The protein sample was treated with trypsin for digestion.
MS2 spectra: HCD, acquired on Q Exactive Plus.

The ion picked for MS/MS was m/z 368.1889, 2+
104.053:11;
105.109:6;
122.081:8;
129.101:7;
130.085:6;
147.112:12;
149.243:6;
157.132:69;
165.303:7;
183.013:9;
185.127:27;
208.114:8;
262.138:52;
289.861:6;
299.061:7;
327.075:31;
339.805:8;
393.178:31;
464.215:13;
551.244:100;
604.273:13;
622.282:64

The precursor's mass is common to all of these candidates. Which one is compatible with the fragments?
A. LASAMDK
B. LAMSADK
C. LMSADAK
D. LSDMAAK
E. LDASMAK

LASAMDK, labeled A. How many b and y ions match? 7 for A, 5 for B, 2 for C, 2 for D and 2 for E.

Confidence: 99%
Fragment ions: {"147.112": "y1", "262.138": "y2", "393.178": "y3", "464.215": "y4", "551.244": "y5", "622.282": "y6", "185.127": "b2", "129.101": "y1-H2O", "130.085": "y1-NH3", "604.273": "y6-H2O", "157.132": "a2", "104.053": "imm. M"}